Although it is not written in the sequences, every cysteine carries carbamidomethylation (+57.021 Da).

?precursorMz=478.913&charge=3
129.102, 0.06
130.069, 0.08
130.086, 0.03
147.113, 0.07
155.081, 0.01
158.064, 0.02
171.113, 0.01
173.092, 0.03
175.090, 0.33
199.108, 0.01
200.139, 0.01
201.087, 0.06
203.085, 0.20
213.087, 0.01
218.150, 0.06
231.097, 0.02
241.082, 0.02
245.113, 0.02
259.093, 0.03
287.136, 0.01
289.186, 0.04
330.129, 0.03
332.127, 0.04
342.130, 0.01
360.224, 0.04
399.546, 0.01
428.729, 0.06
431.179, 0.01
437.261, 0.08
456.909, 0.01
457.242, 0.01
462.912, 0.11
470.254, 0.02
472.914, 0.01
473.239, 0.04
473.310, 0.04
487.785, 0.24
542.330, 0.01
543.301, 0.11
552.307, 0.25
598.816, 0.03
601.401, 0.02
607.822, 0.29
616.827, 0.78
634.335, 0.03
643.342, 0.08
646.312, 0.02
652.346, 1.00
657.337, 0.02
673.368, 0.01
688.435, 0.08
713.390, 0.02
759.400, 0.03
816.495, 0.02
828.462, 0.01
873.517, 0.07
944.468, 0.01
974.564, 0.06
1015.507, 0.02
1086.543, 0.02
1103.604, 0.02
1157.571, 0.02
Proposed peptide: MAEETGQSKLAAAK [almost certain]
Modifications: none; Chemical formula: C59H103N17O22S; Calculated mass: 1433.7184 Da; Matched intensity: 87%
Peak annotations: y1 = 147.113; y2 = 218.150; y3 = 289.186; y4 = 360.224; y5 = 473.310; y6 = 601.401; y7 = 688.435; y8 = 816.495; y9 = 873.517; y9^2+ = 437.261; y10 = 974.564; y10^2+ = 487.785; y11 = 1103.604; y11^2+ = 552.307; y12^2+ = 616.827; y13^2+ = 652.346; b2 = 203.085; b3 = 332.127; y1-H2O = 129.102; y1-NH3 = 130.086; y2-H2O = 200.139; y11-H2O^2+ = 543.301; y12-H2O^2+ = 607.822; y13-H2O^2+ = 643.342; a2 = 175.090; prec-H2O^3+ = 472.914; prec-NH3^3+ = 473.239; int(AE-CO) = 173.092; int(AE) = 201.087; int(ET-H2O) = 213.087; int(ET) = 231.097; int(EE-H2O) = 241.082; int(EE) = 259.093; int(TGQ) = 287.136; int(AEE) = 330.129; int(AEET) = 431.179

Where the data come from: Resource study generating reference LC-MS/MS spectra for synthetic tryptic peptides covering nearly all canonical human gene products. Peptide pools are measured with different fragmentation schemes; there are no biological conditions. Sample conditions: run type: standard. Dissociation method: HCD. These are synthetic peptides, not a digest.